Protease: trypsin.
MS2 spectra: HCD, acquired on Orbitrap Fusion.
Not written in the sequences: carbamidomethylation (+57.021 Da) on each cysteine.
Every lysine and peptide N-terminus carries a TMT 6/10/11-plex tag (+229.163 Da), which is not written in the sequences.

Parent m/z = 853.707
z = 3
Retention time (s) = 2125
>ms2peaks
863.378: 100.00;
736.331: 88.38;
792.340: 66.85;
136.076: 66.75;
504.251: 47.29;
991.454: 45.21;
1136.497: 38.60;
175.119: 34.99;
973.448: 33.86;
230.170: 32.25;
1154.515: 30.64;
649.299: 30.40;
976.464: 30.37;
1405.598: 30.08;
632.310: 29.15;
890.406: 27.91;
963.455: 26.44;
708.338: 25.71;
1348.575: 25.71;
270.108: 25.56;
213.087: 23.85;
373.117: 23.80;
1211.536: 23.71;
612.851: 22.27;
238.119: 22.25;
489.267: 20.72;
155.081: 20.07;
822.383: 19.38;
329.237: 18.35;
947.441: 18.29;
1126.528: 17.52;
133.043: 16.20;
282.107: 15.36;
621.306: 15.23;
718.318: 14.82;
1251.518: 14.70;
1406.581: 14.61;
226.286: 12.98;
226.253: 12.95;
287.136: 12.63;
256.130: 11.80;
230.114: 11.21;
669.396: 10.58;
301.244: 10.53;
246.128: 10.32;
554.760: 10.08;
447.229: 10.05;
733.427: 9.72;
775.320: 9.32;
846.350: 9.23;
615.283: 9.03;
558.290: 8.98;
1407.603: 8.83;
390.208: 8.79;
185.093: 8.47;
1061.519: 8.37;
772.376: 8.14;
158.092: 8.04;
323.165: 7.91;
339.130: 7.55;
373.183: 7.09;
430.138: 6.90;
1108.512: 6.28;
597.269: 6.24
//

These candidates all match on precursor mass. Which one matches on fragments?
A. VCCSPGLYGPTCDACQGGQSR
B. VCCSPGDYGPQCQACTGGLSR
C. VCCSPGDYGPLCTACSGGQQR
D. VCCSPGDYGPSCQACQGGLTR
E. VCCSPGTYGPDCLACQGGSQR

E; VCCSPGTYGPDCLACQGGSQR. Totals of matched b and y ions: 12 for A, 6 for B, 9 for C, 6 for D and 20 for E.

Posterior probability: 99%
Fragment assignments: 133.04 C(cam) immonium; 136.08 Y immonium; 155.08 internal-PG; 158.09 y1-NH3; 175.12 y1; 185.09 internal-SP; 213.09 internal-PD; 230.17 cleaved tag; 238.12 internal-PGT-H2O; 256.13 internal-PGT; 270.11 internal-GPD; 301.24 a1; 329.24 b1; 373.12 internal-PDC; 373.18 y3-NH3; 390.21 y3; 430.14 internal-GPDC; 447.23 y4; 489.27 b2; 504.25 y5; 615.28 y6-NH3; 621.31 a3; 632.31 y6; 649.30 b3; 708.34 a4; 718.32 b4-H2O; 736.33 b4; 775.32 y7-NH3; 792.34 y7; 846.35 y8-NH3; 863.38 y8; 890.41 b6; 963.46 a7; 973.45 b7-H2O; 976.46 y9; 991.45 b7; 1126.53 a8; 1136.50 y10; 1154.52 b8; 1211.54 b9; 1251.52 y11; 1348.58 y12; 1405.60 y13